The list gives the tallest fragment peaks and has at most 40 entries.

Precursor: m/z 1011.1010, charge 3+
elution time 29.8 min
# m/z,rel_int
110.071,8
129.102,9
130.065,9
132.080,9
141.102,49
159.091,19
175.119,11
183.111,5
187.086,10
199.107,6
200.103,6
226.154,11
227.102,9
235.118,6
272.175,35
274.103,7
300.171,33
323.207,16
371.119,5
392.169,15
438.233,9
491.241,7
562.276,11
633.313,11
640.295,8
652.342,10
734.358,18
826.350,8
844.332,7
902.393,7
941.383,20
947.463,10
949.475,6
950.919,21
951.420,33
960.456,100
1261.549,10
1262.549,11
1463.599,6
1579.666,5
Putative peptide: LWAQDGSEDEPPKDSDGEDPETAAVGC[Carbamidomethyl]R
P(correct): 0.90
Close rivals: nothing close
Modified residues: carbamidomethylation on C27 | Matched intensity: 70% | Bonds covered: 12 of 27
Assignments:
mz,ion
960.46,y_9
272.18,a_2
951.42,y_18(2+) M+1
300.17,b_2
950.92,y_18(2+)
159.09,Imm-W
734.36,y_7
323.21,internal PPK
392.17,y_3
1262.55,y_12 M+1
226.15,internal PK
175.12,y_1
633.31,y_6
562.28,y_5
1261.55,y_12
227.10,internal EP
438.23,internal PPKD
640.30,internal PPKDSD
274.10,internal GSE
491.24,y_4
902.39,y_17(2+)
200.10,internal AQ
199.11,internal EP-28
1463.60,y_14

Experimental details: Sample details: run type: standard. The method of fragmentation was HCD. Origin: chemical peptide synthesis.